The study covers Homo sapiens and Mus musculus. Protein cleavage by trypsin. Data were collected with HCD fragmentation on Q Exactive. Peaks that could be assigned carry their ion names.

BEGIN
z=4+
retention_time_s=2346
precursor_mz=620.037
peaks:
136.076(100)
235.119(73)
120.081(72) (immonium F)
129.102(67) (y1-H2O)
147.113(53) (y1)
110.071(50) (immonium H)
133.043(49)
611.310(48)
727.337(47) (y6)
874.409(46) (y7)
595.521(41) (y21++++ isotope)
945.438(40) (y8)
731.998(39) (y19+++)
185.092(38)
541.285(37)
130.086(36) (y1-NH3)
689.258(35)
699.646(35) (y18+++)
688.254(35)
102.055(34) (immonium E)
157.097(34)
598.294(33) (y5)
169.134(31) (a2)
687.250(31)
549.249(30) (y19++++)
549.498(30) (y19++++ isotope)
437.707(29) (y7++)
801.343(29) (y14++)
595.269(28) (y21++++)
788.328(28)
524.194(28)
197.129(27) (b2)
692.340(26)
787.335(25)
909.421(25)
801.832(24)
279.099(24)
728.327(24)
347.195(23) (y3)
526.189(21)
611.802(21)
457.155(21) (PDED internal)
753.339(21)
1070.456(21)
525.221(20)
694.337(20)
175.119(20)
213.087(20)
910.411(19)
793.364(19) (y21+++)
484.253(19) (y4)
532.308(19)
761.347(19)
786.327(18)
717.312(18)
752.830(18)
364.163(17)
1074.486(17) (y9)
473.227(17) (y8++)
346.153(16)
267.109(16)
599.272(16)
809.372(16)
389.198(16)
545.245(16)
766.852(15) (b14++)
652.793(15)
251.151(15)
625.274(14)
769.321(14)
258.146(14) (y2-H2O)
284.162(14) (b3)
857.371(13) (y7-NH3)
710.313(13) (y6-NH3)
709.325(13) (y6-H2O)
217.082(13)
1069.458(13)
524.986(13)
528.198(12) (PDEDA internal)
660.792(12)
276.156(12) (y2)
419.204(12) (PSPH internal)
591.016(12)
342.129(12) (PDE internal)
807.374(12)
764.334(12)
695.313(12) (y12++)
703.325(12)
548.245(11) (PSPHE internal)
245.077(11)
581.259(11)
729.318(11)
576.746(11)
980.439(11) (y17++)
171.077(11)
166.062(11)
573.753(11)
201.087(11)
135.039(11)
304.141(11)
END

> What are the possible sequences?
VPSPHETKPDEDAEAFENHAEK
Certainty: 99%
Probably co-isolated: HPEC(cam)YVC(cam)TDC(cam)GTNLK (3+, m/z 618.59): 235.119 b2 | 364.163 b3 | 524.194 b4 | 532.308 y5 | 692.340 y6 | 786.327 b6 | 807.374 y7